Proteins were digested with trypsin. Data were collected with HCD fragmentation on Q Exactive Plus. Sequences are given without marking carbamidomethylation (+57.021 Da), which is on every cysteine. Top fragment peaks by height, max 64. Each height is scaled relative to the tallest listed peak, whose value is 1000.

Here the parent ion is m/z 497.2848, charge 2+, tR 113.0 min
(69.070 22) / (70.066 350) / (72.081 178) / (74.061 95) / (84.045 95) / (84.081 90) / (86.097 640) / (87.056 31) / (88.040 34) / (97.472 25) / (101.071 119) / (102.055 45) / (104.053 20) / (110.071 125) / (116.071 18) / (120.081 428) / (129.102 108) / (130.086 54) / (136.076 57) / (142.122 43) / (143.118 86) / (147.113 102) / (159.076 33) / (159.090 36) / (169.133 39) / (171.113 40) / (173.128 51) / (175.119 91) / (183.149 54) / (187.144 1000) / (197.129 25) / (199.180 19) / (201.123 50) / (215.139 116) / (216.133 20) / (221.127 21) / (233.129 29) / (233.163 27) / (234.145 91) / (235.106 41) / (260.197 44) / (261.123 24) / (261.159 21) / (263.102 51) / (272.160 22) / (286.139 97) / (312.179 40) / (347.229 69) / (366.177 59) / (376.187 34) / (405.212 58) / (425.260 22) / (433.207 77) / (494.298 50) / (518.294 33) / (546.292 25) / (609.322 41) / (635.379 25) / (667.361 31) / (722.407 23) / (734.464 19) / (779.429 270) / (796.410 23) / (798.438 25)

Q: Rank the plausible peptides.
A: TIGIDFLSK
Assignment confidence: firm, 99%
Other possibilities: none close

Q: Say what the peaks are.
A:
147.11  y1
234.15  y2
347.23  y3
494.30  y4
609.32  y5
722.41  y6
779.43  y7
215.14  b2
272.16  b3
129.10  y1-H2O
130.09  y1-NH3
216.13  y2-H2O
197.13  b2-H2O
74.06  a1
187.14  a2
143.12  internal IG-CO
171.11  internal IG
173.13  internal LS-CO
201.12  internal LS
233.16  internal FL-CO
235.11  internal DF-CO
261.16  internal FL
263.10  internal DF
286.14  internal GID
376.19  internal IDF
433.21  internal GIDF
84.08  immonium K-NH3
86.10  immonium L/I
88.04  immonium D
120.08  immonium F

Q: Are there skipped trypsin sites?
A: Zero.

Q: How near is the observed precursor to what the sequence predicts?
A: Calculated m/z 497.2844 implies an error of +0.8 ppm.